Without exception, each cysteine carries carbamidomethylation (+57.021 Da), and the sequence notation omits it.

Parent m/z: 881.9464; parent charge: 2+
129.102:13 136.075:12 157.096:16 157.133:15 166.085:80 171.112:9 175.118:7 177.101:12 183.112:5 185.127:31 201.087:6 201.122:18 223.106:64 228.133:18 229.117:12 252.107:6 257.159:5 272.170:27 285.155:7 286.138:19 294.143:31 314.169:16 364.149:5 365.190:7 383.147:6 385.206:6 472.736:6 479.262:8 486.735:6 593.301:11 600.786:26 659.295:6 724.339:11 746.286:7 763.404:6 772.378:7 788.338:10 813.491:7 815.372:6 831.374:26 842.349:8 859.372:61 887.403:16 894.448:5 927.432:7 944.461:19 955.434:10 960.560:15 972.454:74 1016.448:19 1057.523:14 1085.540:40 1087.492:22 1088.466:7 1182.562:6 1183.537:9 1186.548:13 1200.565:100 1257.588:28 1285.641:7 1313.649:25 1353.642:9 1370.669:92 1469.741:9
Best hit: IAEYMNHLIDIGVAGF (very high, 99%)
PTMs: none; Molecular formula: C81H123N19O23S; Theoretical neutral mass: 1761.8760 Da; Precursor mass error: +1.3 ppm; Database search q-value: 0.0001; Neutral mass: 1761.878 Da; Order taken from the database: I1-A2, Y4-H7
Annotated peaks:
129.102	int. GV-CO
136.075	imm(Y)
157.096	int. GV
157.133	a2
166.085	y1
171.112	int. IG
185.127	b2
201.087	int. AE
201.122	int. ID-CO
223.106	y2
228.133	int. GVA
229.117	int. ID
252.107	int. NH
285.155	int. GVAG
286.138	int. DIG
294.143	y3
314.169	b3
364.149	int. AEY
365.190	int. NHL
383.147	int. MNH
385.206	int. DIGV
479.262	int. HLID
486.735	b8 2+
600.786	b10 2+
831.374	a7
842.349	b7-NH3
859.372	b7
944.461	a8
955.434	b8-NH3
972.454	b8
1085.540	b9
1182.562	b10-H2O
1183.537	b10-NH3
1200.565	b10
1313.649	b11
1353.642	b12-NH3
1370.669	b12
1469.741	b13

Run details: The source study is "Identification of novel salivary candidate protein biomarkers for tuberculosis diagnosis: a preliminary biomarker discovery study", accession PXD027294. Biological source: Homo sapiens. Saliva from people presenting with symptoms suggestive of tuberculosis was profiled by label-free shotgun proteomics to find candidate diagnostic protein biomarkers. Eleven confirmed TB cases were age-matched with eleven patients with other respiratory diseases, and pooled TB and non-TB samples were also run. Sample conditions: material: saliva. The digest was prepared with trypsin. Fragmentation: HCD; instrument: Q Exactive.